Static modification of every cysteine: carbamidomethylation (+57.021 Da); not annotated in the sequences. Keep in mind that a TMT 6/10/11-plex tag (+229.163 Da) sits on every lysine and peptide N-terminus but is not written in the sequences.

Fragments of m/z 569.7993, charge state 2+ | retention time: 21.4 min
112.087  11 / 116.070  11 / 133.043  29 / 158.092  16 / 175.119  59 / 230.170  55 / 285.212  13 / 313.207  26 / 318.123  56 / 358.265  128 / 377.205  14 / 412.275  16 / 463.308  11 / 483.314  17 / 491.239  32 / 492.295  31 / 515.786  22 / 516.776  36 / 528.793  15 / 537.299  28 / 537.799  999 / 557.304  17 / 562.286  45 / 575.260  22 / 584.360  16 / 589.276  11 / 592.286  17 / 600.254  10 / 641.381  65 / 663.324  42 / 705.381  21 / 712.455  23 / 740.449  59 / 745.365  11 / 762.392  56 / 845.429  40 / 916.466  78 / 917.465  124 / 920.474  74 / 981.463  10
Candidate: M(+15.99)VATGVCR
Confidence: fairly high, 90%
Alternative assignments: none close
Mods: oxidation on M1 | Formula: C43[13C]4H84N13[15N]O14S2 | Calculated monoisotopic mass: 1137.5837 Da | Mass error: +0.3 ppm | Organism: Mus musculus | Observed mass: 1137.584 Da | Order taken from the database: V6-C7
Interpreted peaks: 112.09 -> imm R-NH3, 133.04 -> imm C(cam), 158.09 -> y1-NH3+, 175.12 -> y1+, 230.17 -> whole tag, 318.12 -> y2-NH3+, 377.21 -> b1+, 412.28 -> b2-CH4SO+, 483.31 -> b3-CH4SO+, 491.24 -> y4+, 537.80 -> precursor-CH4SO++, 575.26 -> y5-NH3+, 584.36 -> b4-CH4SO+, 592.29 -> y5+, 641.38 -> b5-CH4SO+, 663.32 -> y6+, 705.38 -> b5+, 740.45 -> b6-CH4SO+, 745.37 -> y7-NH3+, 762.39 -> y7+

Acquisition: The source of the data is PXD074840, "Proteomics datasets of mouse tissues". The origin of the sample is Mus musculus. Conditions of this sample: strain: C57BL/6N; sex: male and female mixed in TMT set. Protein digestion was performed with trypsin. Precursors were fragmented using HCD; instrument: Orbitrap Exploris 240.